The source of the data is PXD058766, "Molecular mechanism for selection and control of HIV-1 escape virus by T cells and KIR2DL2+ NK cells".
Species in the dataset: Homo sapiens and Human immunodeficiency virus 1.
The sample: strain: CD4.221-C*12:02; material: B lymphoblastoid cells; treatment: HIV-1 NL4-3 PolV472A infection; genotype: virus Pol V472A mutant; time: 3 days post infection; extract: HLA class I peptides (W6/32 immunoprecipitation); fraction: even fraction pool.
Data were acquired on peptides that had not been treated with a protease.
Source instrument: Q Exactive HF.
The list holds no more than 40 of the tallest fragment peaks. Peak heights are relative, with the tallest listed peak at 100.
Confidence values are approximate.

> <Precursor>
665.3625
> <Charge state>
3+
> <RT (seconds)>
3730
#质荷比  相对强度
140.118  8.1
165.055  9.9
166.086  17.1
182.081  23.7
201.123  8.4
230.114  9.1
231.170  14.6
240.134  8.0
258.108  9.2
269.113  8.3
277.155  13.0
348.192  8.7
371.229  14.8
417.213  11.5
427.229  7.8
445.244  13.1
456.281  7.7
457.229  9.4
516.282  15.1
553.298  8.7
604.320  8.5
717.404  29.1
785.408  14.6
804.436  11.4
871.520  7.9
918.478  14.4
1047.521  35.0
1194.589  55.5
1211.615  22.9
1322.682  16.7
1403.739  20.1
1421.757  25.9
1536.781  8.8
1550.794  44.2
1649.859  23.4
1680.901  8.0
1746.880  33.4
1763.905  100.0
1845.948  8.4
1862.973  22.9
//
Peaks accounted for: 231.170 -> y2, 604.320 -> b5, 717.404 -> b6, 804.436 -> b7, 918.478 -> b8, 1047.521 -> b9, 1194.589 -> b10, 1322.682 -> b11, 1421.757 -> b12, 1550.794 -> b13, 1649.859 -> b14, 1763.905 -> b15, 1862.973 -> b16, 1536.781 -> y13-NH3, 1403.739 -> b12-H2O, 1746.880 -> b15-NH3, 1845.948 -> b16-NH3, 201.123 -> int(IS), 277.155 -> int(YI), 456.281 -> int(KVEV)
Matches: {"LNGRYISNEFKVEVNVI": "99%"}
Modifications: none
Formula: C90H144N24O27
Monoisotopic mass: 1993.0633 Da
Share of listed intensity explained: 68%
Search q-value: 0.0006
Precursor neutral mass: 1993.066 Da
Order not fixed by the main ion series: L1-Y5